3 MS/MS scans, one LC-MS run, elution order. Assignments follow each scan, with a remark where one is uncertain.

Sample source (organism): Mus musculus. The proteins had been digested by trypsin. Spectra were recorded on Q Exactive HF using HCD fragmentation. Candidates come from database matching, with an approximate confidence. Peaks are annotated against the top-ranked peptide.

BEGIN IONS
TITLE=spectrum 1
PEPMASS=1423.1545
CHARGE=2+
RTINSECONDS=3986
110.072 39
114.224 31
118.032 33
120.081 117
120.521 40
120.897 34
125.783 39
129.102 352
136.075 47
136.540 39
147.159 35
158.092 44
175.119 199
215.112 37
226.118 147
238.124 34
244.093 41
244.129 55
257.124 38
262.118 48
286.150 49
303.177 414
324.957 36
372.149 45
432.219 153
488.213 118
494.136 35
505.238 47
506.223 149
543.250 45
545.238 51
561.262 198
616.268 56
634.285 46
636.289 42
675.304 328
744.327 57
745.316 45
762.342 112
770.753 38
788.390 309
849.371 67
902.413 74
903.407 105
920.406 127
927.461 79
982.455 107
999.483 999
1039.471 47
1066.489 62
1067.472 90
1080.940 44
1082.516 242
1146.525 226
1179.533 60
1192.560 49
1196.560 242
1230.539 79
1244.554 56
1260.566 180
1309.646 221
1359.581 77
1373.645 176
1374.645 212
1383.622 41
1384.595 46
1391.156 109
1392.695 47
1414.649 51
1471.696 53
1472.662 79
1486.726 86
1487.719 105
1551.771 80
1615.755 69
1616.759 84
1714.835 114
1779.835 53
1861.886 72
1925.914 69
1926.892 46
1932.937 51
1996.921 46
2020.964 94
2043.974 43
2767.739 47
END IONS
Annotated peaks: 175.119 [y1] | 303.177 [y2] | 432.219 [y3] | 561.262 [y4] | 675.304 [y5] | 788.390 [y6] | 999.483 [y8] | 1146.525 [y9] | 1260.566 [y10] | 1373.645 [y11] | 1486.726 [y12] | 1615.755 [y13] | 1925.914 [y15] | 1996.921 [y16] | 262.118 [b2] | 505.238 [b4] | 634.285 [b5] | 762.342 [b6] | 849.371 [b7] | 920.406 [b8] | 1067.472 [b9] | 1230.539 [b10] | 1359.581 [b11] | 1472.662 [b12] | 158.092 [y1-NH3] | 286.150 [y2-NH3] | 543.250 [y4-H2O] | 982.455 [y8-NH3] | 1082.516 [y9-CH4SO] | 1196.560 [y10-CH4SO] | 1309.646 [y11-CH4SO] | 1551.771 [y13-CH4SO] | 1714.835 [y14-CH4SO] | 1932.937 [y16-CH4SO] | 488.213 [b4-NH3] | 616.268 [b5-H2O] | 744.327 [b6-H2O] | 745.316 [b6-NH3] | 1391.156 [prec-CH4SO++] | 1414.649 [prec-NH3++] | 244.093 [int. NE] | 244.129 [int. KD] | 120.081 [Imm-F] | 136.075 [Imm-Y] | 1374.645 [y11 isotope] | 1487.719 [y12 isotope] | 1616.759 [y13 isotope]
ID: FNKDQ[+0.9840]QSAFYEILNM[+15.9949]PNLNEEQR 0.50; FN[+0.9840]KDQQSAFYEILNM[+15.9949]PNLNEEQR 0.40
Organism: Staphylococcus aureus

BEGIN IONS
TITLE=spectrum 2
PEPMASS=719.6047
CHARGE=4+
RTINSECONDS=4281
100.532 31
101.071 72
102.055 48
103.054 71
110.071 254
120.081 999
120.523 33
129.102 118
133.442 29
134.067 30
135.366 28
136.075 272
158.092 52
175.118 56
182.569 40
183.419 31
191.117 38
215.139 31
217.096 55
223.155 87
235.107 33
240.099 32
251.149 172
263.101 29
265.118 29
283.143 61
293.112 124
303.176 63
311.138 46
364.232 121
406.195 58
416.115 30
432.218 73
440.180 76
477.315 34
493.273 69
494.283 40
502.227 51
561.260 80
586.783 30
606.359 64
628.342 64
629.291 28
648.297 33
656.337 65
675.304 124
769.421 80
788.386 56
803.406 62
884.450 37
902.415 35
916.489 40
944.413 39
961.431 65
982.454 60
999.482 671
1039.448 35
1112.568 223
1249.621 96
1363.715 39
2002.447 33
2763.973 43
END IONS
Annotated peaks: 175.118 [y1] | 303.176 [y2] | 432.218 [y3] | 561.260 [y4] | 675.304 [y5] | 788.386 [y6] | 999.482 [y8] | 1112.568 [y9] | 1249.621 [y10] | 884.450 [y14++] | 263.101 [b2] | 648.297 [b5] | 961.431 [b8] | 158.092 [y1-NH3] | 982.454 [y8-NH3] | 502.227 [b4-H2O] | 944.413 [b8-NH3] | 235.107 [a2] | 223.155 [int. LH-CO] | 251.149 [int. LH] | 265.118 [int. YE-CO] | 283.143 [int. FY-CO] | 293.112 [int. YE] | 311.138 [int. FY] | 364.232 [int. ILH] | 406.195 [int. YEI] | 440.180 [int. FYE] | 477.315 [int. ILHL] | 493.273 [int. EILH] | 101.071 [Imm-Q] | 102.055 [Imm-E] | 110.071 [Imm-H] | 120.081 [Imm-F] | 136.075 [Imm-Y]
ID: FN[+0.9840]KEQQNAFYEILHLPNLNEEQR 0.95
Share of listed intensity explained: 78%
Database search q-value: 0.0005
Organism: Staphylococcus aureus

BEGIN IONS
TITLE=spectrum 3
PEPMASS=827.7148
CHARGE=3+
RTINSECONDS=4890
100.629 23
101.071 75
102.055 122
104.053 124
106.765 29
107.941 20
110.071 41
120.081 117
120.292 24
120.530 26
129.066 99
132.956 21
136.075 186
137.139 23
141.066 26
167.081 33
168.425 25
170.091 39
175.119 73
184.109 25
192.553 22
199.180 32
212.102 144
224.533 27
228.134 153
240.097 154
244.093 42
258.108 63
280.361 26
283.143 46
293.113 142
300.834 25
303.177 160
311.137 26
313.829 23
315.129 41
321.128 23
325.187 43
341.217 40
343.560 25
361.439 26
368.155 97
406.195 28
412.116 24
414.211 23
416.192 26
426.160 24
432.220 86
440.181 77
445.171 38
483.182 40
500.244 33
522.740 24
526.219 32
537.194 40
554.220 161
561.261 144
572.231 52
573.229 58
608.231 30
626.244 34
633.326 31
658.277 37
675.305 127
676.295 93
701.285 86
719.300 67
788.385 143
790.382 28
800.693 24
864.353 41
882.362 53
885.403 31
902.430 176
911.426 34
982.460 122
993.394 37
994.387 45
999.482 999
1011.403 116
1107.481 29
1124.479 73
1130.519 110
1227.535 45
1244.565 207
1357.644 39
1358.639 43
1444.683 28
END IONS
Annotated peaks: 175.119 [y1] | 303.177 [y2] | 432.220 [y3] | 561.261 [y4] | 675.305 [y5] | 788.385 [y6] | 902.430 [y7] | 999.482 [y8] | 500.244 [y8++] | 1130.519 [y9] | 1244.565 [y10] | 1357.644 [y11] | 258.108 [b2] | 572.231 [b5] | 719.300 [b6] | 882.362 [b7] | 1011.403 [b8] | 1124.479 [b9] | 414.211 [y3-H2O] | 658.277 [y5-NH3] | 885.403 [y7-NH3] | 982.460 [y8-NH3] | 1227.535 [y10-NH3] | 240.097 [b2-H2O] | 368.155 [b3-H2O] | 483.182 [b4-H2O] | 554.220 [b5-H2O] | 701.285 [b6-H2O] | 864.353 [b7-H2O] | 993.394 [b8-H2O] | 994.387 [b8-NH3] | 102.055 [a1] | 184.109 [int. PN-CO] | 212.102 [int. PN] | 228.134 [int. LN] | 244.093 [int. QN[+0.9840]] | 283.143 [int. FY-CO] | 293.113 [int. YE] | 311.137 [int. FY] | 315.129 [int. QN[+0.9840]A] | 325.187 [int. PNL] | 341.217 [int. ILN] | 406.195 [int. YEI] | 440.181 [int. FYE] | 101.071 [Imm-Q] | 104.053 [Imm-M] | 120.081 [Imm-F] | 136.075 [Imm-Y] | 1358.639 [y11 isotope]
ID: EQQN[+0.9840]AFYEILNMPNLNEEQR 0.98
Share of listed intensity explained: 80%
Organism: Staphylococcus aureus